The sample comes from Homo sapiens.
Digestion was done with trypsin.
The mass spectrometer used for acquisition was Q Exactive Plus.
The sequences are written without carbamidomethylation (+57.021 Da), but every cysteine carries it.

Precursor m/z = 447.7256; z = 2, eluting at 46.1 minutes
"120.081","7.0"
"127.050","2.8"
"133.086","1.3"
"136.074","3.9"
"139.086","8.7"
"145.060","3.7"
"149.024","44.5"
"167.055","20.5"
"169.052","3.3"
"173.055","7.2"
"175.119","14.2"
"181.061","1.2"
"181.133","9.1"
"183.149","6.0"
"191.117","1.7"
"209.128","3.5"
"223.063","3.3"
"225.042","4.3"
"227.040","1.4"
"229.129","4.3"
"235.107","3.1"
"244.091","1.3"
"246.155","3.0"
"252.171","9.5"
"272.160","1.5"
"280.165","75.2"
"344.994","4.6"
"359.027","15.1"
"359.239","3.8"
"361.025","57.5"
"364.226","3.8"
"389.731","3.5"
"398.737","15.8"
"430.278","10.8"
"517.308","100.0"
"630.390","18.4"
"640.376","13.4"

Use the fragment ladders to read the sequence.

The precursor, m/z 447.7256 with charge state 2+, has neutral mass 893.437 Da.

y series (read from the C-terminus; start 19.018, water plus a proton):
y1 175.119: +156.101 = R
y2 246.155: +71.036 = A
y3 359.239: +113.084 = L/I
y4 430.278: +71.039 = A
y5 517.308: +87.030 = S
y6 630.390: +113.082 = L/I
Remaining mass between the last y ion and MH+: 264.05 = a gap that this step does not resolve

Reading, N- to C-terminus: [gap 264.05]LSALAR (unresolved stretches are given as masses). Any L could be I.

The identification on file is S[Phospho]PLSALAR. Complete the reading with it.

The gap of 264.05 is S[Phospho]P, calculated 264.051.
Its calculated mass is 893.437 Da, and the precursor gives 893.437.

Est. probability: 99%
Ion assignments: y5 = 517.31, b3-H3PO4 = 280.17, y6 = 630.39, parent-H3PO4^2 = 398.74, y1 = 175.12, y4 = 430.28, y2-NH3 = 229.13, y7^2 = 364.23, y3 = 359.24, y2 = 246.16, internal LSA = 272.16